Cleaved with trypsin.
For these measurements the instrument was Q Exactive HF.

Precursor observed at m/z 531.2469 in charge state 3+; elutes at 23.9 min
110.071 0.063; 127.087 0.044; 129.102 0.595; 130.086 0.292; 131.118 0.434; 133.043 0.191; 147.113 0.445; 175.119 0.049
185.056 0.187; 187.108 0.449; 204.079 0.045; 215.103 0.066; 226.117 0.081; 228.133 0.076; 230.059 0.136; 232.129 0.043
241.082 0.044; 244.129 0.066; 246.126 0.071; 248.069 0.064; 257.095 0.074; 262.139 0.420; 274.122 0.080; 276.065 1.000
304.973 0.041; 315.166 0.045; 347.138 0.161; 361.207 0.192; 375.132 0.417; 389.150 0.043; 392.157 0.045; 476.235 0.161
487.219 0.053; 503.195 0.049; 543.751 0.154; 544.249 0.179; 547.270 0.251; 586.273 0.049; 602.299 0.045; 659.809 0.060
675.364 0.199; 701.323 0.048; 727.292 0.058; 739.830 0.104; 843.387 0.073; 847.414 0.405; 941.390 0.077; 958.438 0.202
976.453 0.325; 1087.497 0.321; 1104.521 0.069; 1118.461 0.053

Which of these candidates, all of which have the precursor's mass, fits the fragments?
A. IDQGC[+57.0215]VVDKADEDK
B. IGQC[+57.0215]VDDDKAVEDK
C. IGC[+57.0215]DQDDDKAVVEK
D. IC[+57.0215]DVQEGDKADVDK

Answer D: IC[+57.0215]DVQEGDKADVDK.

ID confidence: very strong
Labelled peaks: int C[+57.0215]D at 276.065, y1-H2O at 129.102, int DV-CO at 187.108, y1 at 147.113, y2 at 262.139, int C[+57.0215]DV at 375.132, y8 at 847.414, y9 at 976.453, y10-NH3 at 1087.497, y1-NH3 at 130.086, y5 at 547.270, y9-H2O at 958.438, y6 at 675.364, y3 at 361.207, immonium C(cam) at 133.043, y10-NH3++ at 544.249, y4 at 476.235, y10-H2O++ at 543.751, y13++ at 739.830, b2 at 274.122, int VQ at 228.133, a2 at 246.126, y10 at 1104.521, y2-H2O at 244.129, int DV at 215.103, int C[+57.0215]D-CO at 248.069, y12++ at 659.809, int C[+57.0215]DVQ at 503.195, y11++ at 602.299, int DKA at 315.166, b3 at 389.150